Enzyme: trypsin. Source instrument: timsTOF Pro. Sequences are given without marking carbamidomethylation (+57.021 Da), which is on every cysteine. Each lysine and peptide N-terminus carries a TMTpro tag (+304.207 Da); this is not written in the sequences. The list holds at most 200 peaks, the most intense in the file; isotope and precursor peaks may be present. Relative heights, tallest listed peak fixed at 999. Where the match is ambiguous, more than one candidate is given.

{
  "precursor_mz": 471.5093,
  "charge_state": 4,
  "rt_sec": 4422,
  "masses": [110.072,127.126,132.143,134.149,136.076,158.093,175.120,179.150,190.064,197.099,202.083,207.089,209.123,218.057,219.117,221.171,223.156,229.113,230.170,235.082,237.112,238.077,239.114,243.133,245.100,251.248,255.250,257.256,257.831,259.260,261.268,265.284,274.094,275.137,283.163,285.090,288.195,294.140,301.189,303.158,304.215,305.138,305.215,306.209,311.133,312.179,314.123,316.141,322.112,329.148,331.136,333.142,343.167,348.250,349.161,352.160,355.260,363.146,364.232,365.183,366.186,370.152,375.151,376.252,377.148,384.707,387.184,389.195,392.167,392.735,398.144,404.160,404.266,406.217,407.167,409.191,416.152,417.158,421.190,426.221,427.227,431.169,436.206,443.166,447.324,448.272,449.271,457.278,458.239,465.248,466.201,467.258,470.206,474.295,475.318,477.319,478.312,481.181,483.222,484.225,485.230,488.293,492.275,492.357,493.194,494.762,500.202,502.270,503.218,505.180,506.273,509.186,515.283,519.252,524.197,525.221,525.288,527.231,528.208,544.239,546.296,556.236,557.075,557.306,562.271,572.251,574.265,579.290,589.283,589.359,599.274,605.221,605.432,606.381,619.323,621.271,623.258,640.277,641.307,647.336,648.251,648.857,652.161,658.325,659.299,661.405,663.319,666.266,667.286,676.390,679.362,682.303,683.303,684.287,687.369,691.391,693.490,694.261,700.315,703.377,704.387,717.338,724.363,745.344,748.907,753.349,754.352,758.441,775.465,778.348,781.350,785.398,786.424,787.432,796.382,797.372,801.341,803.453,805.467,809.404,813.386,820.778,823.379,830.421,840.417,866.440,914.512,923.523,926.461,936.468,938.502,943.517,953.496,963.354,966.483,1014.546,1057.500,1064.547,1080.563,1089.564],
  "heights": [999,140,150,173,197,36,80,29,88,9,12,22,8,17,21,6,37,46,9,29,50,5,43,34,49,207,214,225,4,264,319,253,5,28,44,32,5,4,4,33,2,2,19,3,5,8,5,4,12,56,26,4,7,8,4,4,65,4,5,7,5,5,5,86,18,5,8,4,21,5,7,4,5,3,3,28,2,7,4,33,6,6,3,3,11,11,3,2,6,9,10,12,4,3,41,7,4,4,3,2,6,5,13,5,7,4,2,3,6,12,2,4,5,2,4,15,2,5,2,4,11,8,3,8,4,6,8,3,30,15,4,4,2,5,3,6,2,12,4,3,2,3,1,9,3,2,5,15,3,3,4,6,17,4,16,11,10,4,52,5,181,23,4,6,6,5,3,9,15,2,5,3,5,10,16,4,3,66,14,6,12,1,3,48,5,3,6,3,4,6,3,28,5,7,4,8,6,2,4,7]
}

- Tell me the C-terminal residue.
  R (arginine).

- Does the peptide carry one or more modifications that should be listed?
  Negative.

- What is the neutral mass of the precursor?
  From (m/z − 1.00728) × 4 we get 1882.008 Da.

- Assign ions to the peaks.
  110.07 = immonium H | 127.13 = tag reporter | 132.14 = tag reporter | 134.15 = tag reporter | 136.08 = immonium Y | 158.09 = y(1)-NH3 | 175.12 = y(1) | 197.10 = y(4)+++ | 305.22 = tag ion | 312.18 = y(2) | 348.25 = a(1) | 352.16 = internal-DVH | 364.23 = internal-HLL | 376.25 = b(1) | 409.19 = y(3)-NH3 | 426.22 = y(3) | 427.23 = y(3) 13C | 447.32 = a(2) | 466.20 = internal-NDVH | 467.26 = parent-NH3++++ | 475.32 = b(2) | 519.25 = internal-LQYN | 572.25 = y(4)-NH3 | 589.28 = y(4) | 589.36 = b(3) | 676.39 = a(4) | 687.37 = b(4)-NH3 | 700.32 = y(5)-NH3 | 704.39 = b(4) | 717.34 = y(5) | 775.47 = a(5) | 786.42 = b(11)++ | 803.45 = b(5) | 813.39 = y(6)-NH3 | 830.42 = y(6) | 943.52 = y(7) | 1080.56 = y(8)

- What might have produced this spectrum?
  AVNDVHLLQYNHR
Confidence in the match: firm, 99%
Runners-up: none found

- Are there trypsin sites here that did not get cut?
  No site was missed.